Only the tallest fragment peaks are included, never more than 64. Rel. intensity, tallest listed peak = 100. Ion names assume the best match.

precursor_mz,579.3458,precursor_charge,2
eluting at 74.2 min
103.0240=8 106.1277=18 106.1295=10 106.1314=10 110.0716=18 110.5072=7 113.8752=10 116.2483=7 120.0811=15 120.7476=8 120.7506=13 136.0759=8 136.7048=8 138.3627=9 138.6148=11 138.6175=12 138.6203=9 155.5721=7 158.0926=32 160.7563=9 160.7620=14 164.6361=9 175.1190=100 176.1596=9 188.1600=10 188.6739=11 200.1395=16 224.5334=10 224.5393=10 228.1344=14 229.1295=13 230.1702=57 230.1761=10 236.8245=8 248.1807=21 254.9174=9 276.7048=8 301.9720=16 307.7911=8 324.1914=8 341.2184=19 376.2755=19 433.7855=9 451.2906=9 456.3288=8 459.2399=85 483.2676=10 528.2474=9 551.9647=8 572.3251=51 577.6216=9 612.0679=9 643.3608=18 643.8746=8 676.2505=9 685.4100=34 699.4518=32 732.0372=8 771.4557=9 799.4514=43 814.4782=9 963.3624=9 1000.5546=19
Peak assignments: y1 (175.1190); y6 (699.4518); y7 (814.4782); b2 (459.2399); b3 (572.3251); b4 (685.4100); b5 (799.4514); y1-NH3 (158.0926); y2-NH3 (229.1295); a5 (771.4557); int. LLN (341.2184); intact tag (230.1702)
Top hit: (tmt)-NDLLNIAR
Match confidence: very high
Mass error: +0.3 ppm; Explained intensity: 47%; Bonds covered: 6 of 7; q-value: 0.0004; Source protein: T-complex protein 1 subunit beta (CCT2, Q9W392); Protein positions: 157-164; Measured neutral mass: 1156.677 Da; Order not fixed by the main ion series: I6-A7

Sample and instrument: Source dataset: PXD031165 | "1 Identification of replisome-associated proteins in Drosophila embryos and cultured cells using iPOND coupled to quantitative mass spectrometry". Sample origin: Drosophila melanogaster. Conditions of this sample: material: whole embryos; time: 3-5 h after egg laying (post-MZT); extract: iPOND streptavidin pull-down of EdU-labelled nascent chromatin; multiplexed conditions: EdU pulse and thymidine chase replicates. The peptides result from digestion with trypsin. Which fragmentation method? HCD.